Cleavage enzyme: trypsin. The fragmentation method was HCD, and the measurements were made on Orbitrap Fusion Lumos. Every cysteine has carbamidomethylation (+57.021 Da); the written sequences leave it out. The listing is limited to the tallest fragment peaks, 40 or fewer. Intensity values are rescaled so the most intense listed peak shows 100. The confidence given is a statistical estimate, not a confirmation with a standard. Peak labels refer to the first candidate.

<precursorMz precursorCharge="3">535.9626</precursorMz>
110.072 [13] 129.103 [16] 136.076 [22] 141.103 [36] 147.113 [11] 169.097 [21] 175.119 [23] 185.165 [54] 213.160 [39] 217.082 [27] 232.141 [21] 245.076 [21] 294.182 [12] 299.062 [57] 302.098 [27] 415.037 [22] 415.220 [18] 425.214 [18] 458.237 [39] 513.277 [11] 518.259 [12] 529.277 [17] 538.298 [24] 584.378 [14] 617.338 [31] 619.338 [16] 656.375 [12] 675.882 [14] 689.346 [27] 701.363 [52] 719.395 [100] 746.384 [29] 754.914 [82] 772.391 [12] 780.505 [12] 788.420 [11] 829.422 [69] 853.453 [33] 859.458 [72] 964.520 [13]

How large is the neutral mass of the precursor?
The expression (m/z − 1.00728) × 3 evaluates to 1604.866 Da.

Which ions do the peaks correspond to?
175.119 = y1, 232.141 = y2, 458.237 = y4, 529.277 = y5, 853.453 = y8, 619.338 = y11^2, 675.882 = y12^2, 719.395 = y13^2, 754.914 = y14^2, 169.097 = b2, 964.520 = b9, 141.103 = a2

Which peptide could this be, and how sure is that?
PASIIRDPNLAPEGR
Certainty: 0.99

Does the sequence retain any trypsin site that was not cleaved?
1, C-terminal to R6.

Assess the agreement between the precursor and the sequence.
Since the calculated m/z is 535.9618, the error works out to +1.6 ppm.